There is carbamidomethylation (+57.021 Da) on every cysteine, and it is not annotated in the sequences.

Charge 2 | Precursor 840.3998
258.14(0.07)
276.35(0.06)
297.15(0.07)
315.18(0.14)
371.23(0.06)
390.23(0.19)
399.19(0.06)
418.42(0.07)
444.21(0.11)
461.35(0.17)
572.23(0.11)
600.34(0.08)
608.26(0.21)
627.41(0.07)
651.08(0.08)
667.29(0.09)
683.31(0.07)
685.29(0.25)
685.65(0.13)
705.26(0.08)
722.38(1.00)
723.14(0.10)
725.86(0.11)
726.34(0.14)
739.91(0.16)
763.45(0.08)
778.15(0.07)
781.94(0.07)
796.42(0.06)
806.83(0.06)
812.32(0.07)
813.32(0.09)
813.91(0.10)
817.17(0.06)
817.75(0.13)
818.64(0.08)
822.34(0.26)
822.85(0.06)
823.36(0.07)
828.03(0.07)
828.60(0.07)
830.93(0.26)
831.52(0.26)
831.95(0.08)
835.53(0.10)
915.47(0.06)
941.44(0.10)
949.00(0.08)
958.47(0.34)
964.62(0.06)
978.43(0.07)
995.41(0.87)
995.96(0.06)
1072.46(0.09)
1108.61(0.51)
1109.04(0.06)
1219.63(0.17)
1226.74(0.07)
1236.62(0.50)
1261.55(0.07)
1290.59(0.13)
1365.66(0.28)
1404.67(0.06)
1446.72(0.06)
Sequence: NSLEQLCINFANEK (very high)
Theoretical neutral mass: 1678.7985 Da
Matched intensity: 67%
Bonds covered: 11 of 13
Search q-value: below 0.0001
Residues whose order the peaks leave open: N1-S2, E13-K14
Fragment ions:
258.14(0.07) y2-H2O+
276.35(0.06) y2+
297.15(0.07) b3-H2O+
315.18(0.14) b3+
371.23(0.06) unknown
390.23(0.19) y3+
399.19(0.06) unknown
418.42(0.07) y7++
444.21(0.11) b4+
461.35(0.17) y4+
572.23(0.11) b5+
600.34(0.08) unknown
608.26(0.21) y5+
627.41(0.07) unknown
651.08(0.08) unknown
667.29(0.09) b6-H2O+
683.31(0.07) y11++
685.29(0.25) b6+
685.65(0.13) unknown
705.26(0.08) y6-NH3+
722.38(1.00) y6+
723.14(0.10) unknown
725.86(0.11) unknown
726.34(0.14) unknown
739.91(0.16) y12++
763.45(0.08) unknown
778.15(0.07) unknown
781.94(0.07) unknown
796.42(0.06) unknown
806.83(0.06) unknown
812.32(0.07) unknown
813.32(0.09) unknown
813.91(0.10) unknown
817.17(0.06) unknown
817.75(0.13) unknown
818.64(0.08) unknown
822.34(0.26) unknown
822.85(0.06) unknown
823.36(0.07) unknown
828.03(0.07) unknown
828.60(0.07) unknown
830.93(0.26) unknown
831.52(0.26) precursor-H2O++
831.95(0.08) unknown
835.53(0.10) y7+
915.47(0.06) unknown
941.44(0.10) b8-NH3+
949.00(0.08) unknown
958.47(0.34) b8+
964.62(0.06) unknown
978.43(0.07) y8-NH3+
995.41(0.87) y8+
995.96(0.06) unknown
1072.46(0.09) b9+
1108.61(0.51) y9+
1109.04(0.06) unknown
1219.63(0.17) b10+
1226.74(0.07) unknown
1236.62(0.50) y10+
1261.55(0.07) unknown
1290.59(0.13) b11+
1365.66(0.28) y11+
1404.67(0.06) b12+
1446.72(0.06) unknown

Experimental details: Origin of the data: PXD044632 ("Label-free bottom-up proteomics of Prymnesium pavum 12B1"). Sample origin: Prymnesium parvum. Sample details: strain: 12B1; material: lyophilized cell pellet; extract: tryptic peptides (urea/SDS lysate). Digestion was done with trypsin. Spectra were acquired by CID fragmentation; the instrument was Orbitrap Fusion. Fragment tolerance: 0.5 m/z.